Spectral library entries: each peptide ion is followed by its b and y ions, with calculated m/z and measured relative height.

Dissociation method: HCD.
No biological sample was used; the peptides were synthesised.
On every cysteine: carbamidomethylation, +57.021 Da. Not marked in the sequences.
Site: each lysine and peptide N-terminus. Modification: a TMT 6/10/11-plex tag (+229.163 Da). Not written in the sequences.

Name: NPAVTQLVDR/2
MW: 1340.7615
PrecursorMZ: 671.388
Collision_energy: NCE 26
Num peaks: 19
175.12 62 y(1)
290.15 3 y(2)
344.21 100 b(1)
389.21 3 y(3)
441.27 3 b(2)
499.79 4 y(9)++
502.30 2 y(4)
512.30 9 b(3)
611.37 18 b(4)
630.36 4 y(5)
712.42 6 b(5)
731.40 7 y(6)
830.47 7 y(7)
840.48 15 b(6)
901.51 5 y(8)
953.56 13 b(7)
998.56 90 y(9)
1052.63 7 b(8)
1167.66 36 b(9)

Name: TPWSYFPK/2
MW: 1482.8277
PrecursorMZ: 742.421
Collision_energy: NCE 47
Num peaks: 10
331.22 65 b(1)
376.28 43 y(1)
428.27 1 b(2)
473.33 100 y(2)
614.35 7 b(3)
620.40 10 y(3)
701.38 9 b(4)
783.46 2 y(4)
864.45 2 b(5)
870.49 3 y(5)

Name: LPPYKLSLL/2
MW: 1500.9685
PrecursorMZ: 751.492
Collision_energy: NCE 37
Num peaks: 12
343.25 100 b(1)
440.31 4 b(2)
529.34 5 b(5)++
531.84 6 y(7)++
580.37 48 y(8)++
585.89 5 b(6)++
629.40 10 b(7)++
685.94 4 b(8)++
802.56 4 y(5)
965.62 3 y(6)
1062.68 11 y(7)
1159.73 51 y(8)

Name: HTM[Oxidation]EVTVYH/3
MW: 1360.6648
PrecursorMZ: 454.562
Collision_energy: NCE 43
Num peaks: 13
156.08 100 y(1)
184.12 8 b(1)++
234.64 14 b(2)++
308.16 13 b(3)++
319.14 23 y(2)
367.23 29 b(1)
372.68 17 b(4)++
418.21 3 y(3)
422.22 2 b(5)++
468.28 32 b(2)
519.26 3 y(4)
615.31 3 b(3)
744.35 5 b(4)